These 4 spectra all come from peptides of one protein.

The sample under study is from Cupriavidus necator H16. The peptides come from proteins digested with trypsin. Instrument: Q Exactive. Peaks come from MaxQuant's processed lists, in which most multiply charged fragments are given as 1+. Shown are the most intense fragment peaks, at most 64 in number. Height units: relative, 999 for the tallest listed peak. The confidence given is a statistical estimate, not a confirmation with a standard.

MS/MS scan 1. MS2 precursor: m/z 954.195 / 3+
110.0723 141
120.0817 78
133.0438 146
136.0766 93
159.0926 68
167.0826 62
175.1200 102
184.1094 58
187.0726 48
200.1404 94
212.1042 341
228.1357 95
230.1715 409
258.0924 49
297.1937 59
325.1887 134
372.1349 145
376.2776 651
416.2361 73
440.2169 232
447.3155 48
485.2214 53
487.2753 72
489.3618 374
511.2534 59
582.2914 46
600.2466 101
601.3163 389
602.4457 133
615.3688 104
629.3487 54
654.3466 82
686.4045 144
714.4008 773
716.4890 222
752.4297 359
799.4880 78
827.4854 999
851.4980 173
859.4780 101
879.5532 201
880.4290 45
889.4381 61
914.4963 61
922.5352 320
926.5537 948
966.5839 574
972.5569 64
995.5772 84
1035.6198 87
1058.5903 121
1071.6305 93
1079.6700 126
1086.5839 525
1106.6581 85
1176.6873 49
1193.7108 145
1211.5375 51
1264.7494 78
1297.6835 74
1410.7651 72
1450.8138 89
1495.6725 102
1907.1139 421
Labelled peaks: y_1 at 376.28, y_2 at 489.36, y_3 at 602.45, y_4 at 716.49, y_5 at 879.55, y_6 at 966.58, y_7 at 1079.67, y_8 at 1193.71, y_9 at 1264.75, y_11 at 1450.81, b_2 at 416.24, b_3 at 487.28, b_4 at 601.32, b_5 at 714.40, b_6 at 827.49, b_7 at 926.55, b_8 at 1086.58, b_10 at 1297.68, b_11 at 1410.77, y_8-NH3 at 1176.69, a_5 at 686.40, a_6 at 799.49, a_8 at 1058.59, internal-PN-CO at 184.11, internal-DA at 187.07, internal-NL-CO at 200.14, internal-PN at 212.10, internal-NL at 228.14, internal-C[Carbamidomethyl]P at 258.09, internal-PNI at 325.19, internal-C[Carbamidomethyl]PN at 372.13, internal-PNID at 440.22, internal-C[Carbamidomethyl]PNI at 485.22, internal-PNIDA at 511.25, internal-PNIDAA at 582.29, imm C(cam) at 133.04, imm Y at 136.08, whole tag at 230.17
Putative peptide: [TMT6plex]-GEANLLVC[Carbamidomethyl]PNIDAANISYNLLK[TMT6plex] (99%)

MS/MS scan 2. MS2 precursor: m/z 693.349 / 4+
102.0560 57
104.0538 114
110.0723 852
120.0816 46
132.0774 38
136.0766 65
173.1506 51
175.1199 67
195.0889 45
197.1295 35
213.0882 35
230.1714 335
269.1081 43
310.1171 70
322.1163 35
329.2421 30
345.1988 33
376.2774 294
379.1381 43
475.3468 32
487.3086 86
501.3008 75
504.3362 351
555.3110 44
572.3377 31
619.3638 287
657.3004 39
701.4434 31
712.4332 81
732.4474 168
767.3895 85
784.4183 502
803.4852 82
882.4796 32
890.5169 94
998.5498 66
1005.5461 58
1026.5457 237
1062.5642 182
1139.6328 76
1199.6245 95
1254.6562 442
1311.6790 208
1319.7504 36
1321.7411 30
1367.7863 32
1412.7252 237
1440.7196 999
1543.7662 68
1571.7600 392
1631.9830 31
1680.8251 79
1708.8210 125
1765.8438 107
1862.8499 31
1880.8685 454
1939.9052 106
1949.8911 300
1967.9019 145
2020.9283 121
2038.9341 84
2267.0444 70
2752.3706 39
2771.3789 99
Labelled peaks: y_1 at 376.28, y_2 at 504.34, y_3 at 619.36, y_4 at 732.45, y_5 at 803.49, y_6 at 890.52, y_7 at 1005.55, y_8 at 1062.56, y_9 at 1199.62, b_1 at 345.20, b_2 at 501.30, b_3 at 572.34, b_5 at 784.42, b_7 at 1026.55, b_8 at 1139.63, b_9 at 1254.66, b_10 at 1311.68, b_11 at 1440.72, b_12 at 1571.76, b_13 at 1708.82, b_14 at 1765.84, b_15 at 1880.87, b_16 at 1967.90, b_17 at 2038.93, b_19 at 2267.04, y_2-NH3 at 487.31, b_3-NH3 at 555.31, b_5-NH3 at 767.39, b_15-H2O at 1862.85, b_16-H2O at 1949.89, b_17-H2O at 2020.93, a_7 at 998.55, a_11 at 1412.73, a_12 at 1543.77, a_13 at 1680.83, a_16 at 1939.91, internal-HG at 195.09, internal-PD at 213.09, internal-MH at 269.11, internal-HGD at 310.12, imm E at 102.06, imm M at 104.05, imm H at 110.07, whole tag at 230.17
Putative peptide: [TMT6plex]-DRAPDLEIDGEMHGDSALDQK[TMT6plex] (99%)

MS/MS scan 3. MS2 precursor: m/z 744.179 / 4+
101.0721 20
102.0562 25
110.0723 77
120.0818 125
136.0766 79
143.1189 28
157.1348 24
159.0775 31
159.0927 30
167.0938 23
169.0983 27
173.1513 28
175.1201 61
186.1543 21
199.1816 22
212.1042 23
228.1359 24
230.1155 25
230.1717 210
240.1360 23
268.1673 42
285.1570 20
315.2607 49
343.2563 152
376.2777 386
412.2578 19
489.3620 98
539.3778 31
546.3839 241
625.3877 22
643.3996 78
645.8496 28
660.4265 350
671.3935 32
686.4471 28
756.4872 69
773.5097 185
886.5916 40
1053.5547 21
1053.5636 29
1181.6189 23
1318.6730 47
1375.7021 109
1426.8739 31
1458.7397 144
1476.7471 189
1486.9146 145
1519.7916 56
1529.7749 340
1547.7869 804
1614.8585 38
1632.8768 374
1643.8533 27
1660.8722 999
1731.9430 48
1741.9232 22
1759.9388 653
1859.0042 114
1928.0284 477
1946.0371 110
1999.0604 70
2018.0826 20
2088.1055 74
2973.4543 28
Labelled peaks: y_1 at 376.28, y_2 at 489.36, y_3 at 546.38, y_4 at 660.43, y_5 at 773.51, y_6 at 886.59, b_1 at 343.26, b_3 at 539.38, b_4 at 686.45, b_5^2+ at 412.26, b_7 at 1053.55, b_8 at 1181.62, b_9 at 1318.67, b_10 at 1375.70, b_11 at 1476.75, b_12 at 1547.79, b_13 at 1660.87, b_14 at 1759.94, b_15 at 1859.00, b_16 at 1946.04, b_18 at 2088.11, y_4-NH3 at 643.40, y_5-NH3 at 756.49, b_11-H2O at 1458.74, b_12-H2O at 1529.77, b_13-NH3 at 1643.85, b_14-H2O at 1741.92, b_16-H2O at 1928.03, b_17-H2O at 1999.06, a_1 at 315.26, a_12 at 1519.79, a_13 at 1632.88, a_14 at 1731.94, internal-GT at 159.08, internal-GTA-H2O at 212.10, internal-IN at 228.14, internal-GTA at 230.12, internal-ING at 285.16, imm Q at 101.07, imm H at 110.07, imm F at 120.08, whole tag at 230.17
Putative peptide: [TMT6plex]-IPVFHDDQHGTAIVVSAAIINGLK[TMT6plex] (99%)

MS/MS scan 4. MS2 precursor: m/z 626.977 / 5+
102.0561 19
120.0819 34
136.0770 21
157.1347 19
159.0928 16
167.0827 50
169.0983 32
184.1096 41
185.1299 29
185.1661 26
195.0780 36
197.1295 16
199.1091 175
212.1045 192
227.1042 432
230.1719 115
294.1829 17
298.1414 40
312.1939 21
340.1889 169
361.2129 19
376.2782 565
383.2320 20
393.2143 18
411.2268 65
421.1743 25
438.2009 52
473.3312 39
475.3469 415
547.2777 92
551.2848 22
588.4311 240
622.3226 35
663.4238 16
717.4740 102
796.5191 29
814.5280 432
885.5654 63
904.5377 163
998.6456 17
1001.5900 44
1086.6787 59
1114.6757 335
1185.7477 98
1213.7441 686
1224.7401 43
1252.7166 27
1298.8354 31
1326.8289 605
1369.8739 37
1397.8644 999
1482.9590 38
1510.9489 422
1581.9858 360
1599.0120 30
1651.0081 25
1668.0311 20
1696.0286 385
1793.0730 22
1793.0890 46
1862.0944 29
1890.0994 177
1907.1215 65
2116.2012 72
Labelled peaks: y_1 at 376.28, y_2 at 475.35, y_3 at 588.43, y_4 at 717.47, y_5 at 814.53, y_6 at 885.57, y_7 at 998.65, y_9 at 1224.74, b_1 at 361.21, b_3 at 547.28, b_4 at 904.54, b_5 at 1001.59, b_6 at 1114.68, b_7 at 1213.74, b_8 at 1326.83, b_9 at 1397.86, b_10 at 1510.95, b_11 at 1581.99, b_12 at 1696.03, b_13 at 1793.07, b_14 at 1907.12, y_5-H2O at 796.52, b_14-NH3 at 1890.10, b_16-NH3 at 2116.20, a_6 at 1086.68, a_7 at 1185.75, a_8 at 1298.84, a_9 at 1369.87, a_10 at 1482.96, a_12 at 1668.03, internal-LA-CO at 157.13, internal-AP at 169.10, internal-NP-CO at 184.11, internal-LA at 185.13, internal-PE-CO at 199.11, internal-NP at 212.10, internal-PE at 227.10, internal-APE at 298.14, internal-PEI at 340.19, internal-PEIA at 411.23, internal-PNPE at 438.20, internal-PNPEI at 551.28, internal-PNPEIA at 622.32, imm E at 102.06, whole tag at 230.17
Putative peptide: [TMT6plex]-MADK[TMT6plex]PLVLALANPNPEIAPELVK[TMT6plex] (99%)

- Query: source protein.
  Malic enzyme (NAD-binding) (maeA, Q0K6Z3).

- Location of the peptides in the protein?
  IPVFHDDQHGTAIVVSAAIINGLK (172-195), MADKPLVLALANPNPEIAPELVK (292-314), DRAPDLEIDGEMHGDSALDQK (673-693), GEANLLVCPNIDAANISYNLLK (706-727).

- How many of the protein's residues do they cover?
  Covered: 90 of 774 residues = 12%.